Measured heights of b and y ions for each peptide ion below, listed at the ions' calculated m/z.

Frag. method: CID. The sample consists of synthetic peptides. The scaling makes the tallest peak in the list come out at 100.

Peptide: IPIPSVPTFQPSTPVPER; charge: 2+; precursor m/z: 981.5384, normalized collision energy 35
BEGIN PEAKS
• mz[324.23] = 2.0 (b3+)
• mz[401.21] = 7.0 (y3+)
• mz[579.30] = 4.0 (y10++)
• mz[597.34] = 9.0 (y5+)
• mz[607.38] = 11.0 (b6+)
• mz[629.82] = 1.0 (y11++)
• mz[678.35] = 10.0 (y12++)
• mz[698.38] = 2.0 (y6+)
• mz[727.89] = 5.0 (y13++)
• mz[785.42] = 1.0 (y7+)
• mz[819.93] = 73.0 (y15++)
• mz[876.47] = 11.0 (y16++)
• mz[882.47] = 41.0 (y8+)
• mz[925.00] = 6.0 (y17++)
• mz[952.55] = 2.0 (b9+)
• mz[1010.53] = 10.0 (y9+)
• mz[1080.61] = 6.0 (b10+)
• mz[1157.59] = 4.0 (y10+)
• mz[1258.64] = 3.0 (y11+)
• mz[1355.70] = 100.0 (y12+)
• mz[1365.74] = 2.0 (b13+)
• mz[1454.76] = 3.0 (y13+)
• mz[1541.80] = 3.0 (y14+)
• mz[1561.86] = 2.0 (b15+)
• mz[1638.85] = 23.0 (y15+)
• mz[1751.93] = 3.0 (y16+)
END PEAKS

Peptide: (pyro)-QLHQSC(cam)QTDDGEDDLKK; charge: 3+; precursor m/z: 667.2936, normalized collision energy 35
BEGIN PEAKS
• mz[225.12] = 2.0 (b2+)
• mz[245.62] = 12.0 (b4++)
• mz[252.16] = 8.0 (y4++)
• mz[275.21] = 8.0 (y2+)
• mz[289.14] = 4.0 (b5++)
• mz[309.68] = 8.0 (y5++)
• mz[362.18] = 44.0 (b3+)
• mz[369.16] = 9.0 (b6++)
• mz[374.20] = 10.0 (y6++)
• mz[388.29] = 30.0 (y3+)
• mz[402.71] = 77.0 (y7++)
• mz[433.18] = 14.0 (b7++)
• mz[460.22] = 92.0 (y8++)
• mz[483.71] = 35.0 (b8++)
• mz[490.24] = 64.0 (b4+)
• mz[503.32] = 45.0 (y4+)
• mz[517.74] = 24.0 (y9++)
• mz[541.22] = 6.0 (b9++)
• mz[568.26] = 23.0 (y10++)
• mz[577.27] = 49.0 (b5+)
• mz[598.74] = 5.0 (b10++)
• mz[618.35] = 71.0 (y5+)
• mz[627.25] = 23.0 (b11++)
• mz[632.29] = 25.0 (y11++)
• mz[691.77] = 9.0 (b12++)
• mz[712.30] = 14.0 (y12++)
• mz[737.30] = 41.0 (b6+)
• mz[747.39] = 39.0 (y6+)
• mz[749.28] = 4.0 (b13++)
• mz[755.82] = 100.0 (y13++)
• mz[804.41] = 87.0 (y7+)
• mz[806.79] = 9.0 (b14++)
• mz[819.85] = 26.0 (y14++)
• mz[863.34] = 8.0 (b15++)
• mz[865.36] = 60.0 (b7+)
• mz[888.38] = 8.0 (y15++)
• mz[919.44] = 77.0 (y8+)
• mz[927.38] = 9.0 (b16++)
• mz[944.92] = 6.0 (y16++)
• mz[966.41] = 16.0 (b8+)
• mz[1034.46] = 60.0 (y9+)
• mz[1081.44] = 32.0 (b9+)
• mz[1135.51] = 33.0 (y10+)
• mz[1196.46] = 30.0 (b10+)
• mz[1253.49] = 1.0 (b11+)
• mz[1263.57] = 2.0 (y11+)
• mz[1382.53] = 2.0 (b12+)
• mz[1497.55] = 2.0 (b13+)
• mz[1612.58] = 4.0 (b14+)
• mz[1725.67] = 6.0 (b15+)
END PEAKS

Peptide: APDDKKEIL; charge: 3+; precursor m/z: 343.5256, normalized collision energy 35
BEGIN PEAKS
• mz[132.10] = 2.0 (y1+)
• mz[169.10] = 1.0 (b2+)
• mz[284.12] = 12.0 (b3+)
• mz[315.71] = 12.0 (y5++)
• mz[328.17] = 9.0 (b6++)
• mz[373.23] = 26.0 (y6++)
• mz[374.23] = 9.0 (y3+)
• mz[399.15] = 4.0 (b4+)
• mz[430.74] = 15.0 (y7++)
• mz[449.24] = 8.0 (b8++)
• mz[479.27] = 100.0 (y8++)
END PEAKS

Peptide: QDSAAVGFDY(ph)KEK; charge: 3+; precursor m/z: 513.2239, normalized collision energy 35
BEGIN PEAKS
• mz[244.09] = 2.0 (b2+)
• mz[276.16] = 1.0 (y2+)
• mz[324.14] = 6.0 (y4++)
• mz[381.66] = 6.0 (y5++)
• mz[404.25] = 2.0 (y3+)
• mz[455.19] = 13.0 (y6++)
• mz[473.20] = 2.0 (b5+)
• mz[483.70] = 100.0 (y7++)
• mz[533.24] = 47.0 (y8++)
• mz[568.75] = 62.0 (y9++)
• mz[572.27] = 1.0 (b6+)
• mz[604.27] = 17.0 (y10++)
• mz[629.29] = 4.0 (b7+)
• mz[631.76] = 2.0 (b11++)
• mz[647.28] = 6.0 (y4+)
• mz[647.79] = 34.0 (y11++)
• mz[696.28] = 6.0 (b12++)
• mz[705.30] = 6.0 (y12++)
• mz[762.31] = 16.0 (y5+)
• mz[909.38] = 2.0 (y6+)
• mz[966.40] = 2.0 (y7+)
END PEAKS

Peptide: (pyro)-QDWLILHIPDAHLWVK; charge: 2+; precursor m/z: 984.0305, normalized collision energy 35
BEGIN PEAKS
• mz[413.15] = 15.0 (b3+)
• mz[432.26] = 6.0 (y3+)
• mz[483.26] = 1.0 (y8++)
• mz[501.77] = 1.0 (b8++)
• mz[526.23] = 27.0 (b4+)
• mz[545.34] = 3.0 (y4+)
• mz[607.81] = 5.0 (b10++)
• mz[608.34] = 3.0 (y10++)
• mz[639.31] = 20.0 (b5+)
• mz[643.33] = 4.0 (b11++)
• mz[664.88] = 7.0 (y11++)
• mz[682.40] = 4.0 (y5+)
• mz[711.86] = 26.0 (b12++)
• mz[721.42] = 31.0 (y12++)
• mz[752.40] = 9.0 (b6+)
• mz[753.44] = 24.0 (y6+)
• mz[768.40] = 28.0 (b13++)
• mz[777.96] = 3.0 (y13++)
• mz[861.44] = 33.0 (b14++)
• mz[868.47] = 4.0 (y7+)
• mz[871.00] = 37.0 (y14++)
• mz[889.46] = 50.0 (b7+)
• mz[910.98] = 49.0 (b15++)
• mz[928.51] = 6.0 (y15++)
• mz[965.52] = 100.0 (y8+)
• mz[1002.54] = 35.0 (b8+)
• mz[1078.60] = 21.0 (y9+)
• mz[1099.59] = 2.0 (b9+)
• mz[1214.62] = 24.0 (b10+)
• mz[1215.66] = 39.0 (y10+)
• mz[1285.66] = 4.0 (b11+)
• mz[1328.75] = 21.0 (y11+)
• mz[1422.72] = 7.0 (b12+)
• mz[1441.83] = 2.0 (y12+)
• mz[1535.80] = 11.0 (b13+)
• mz[1721.88] = 3.0 (b14+)
END PEAKS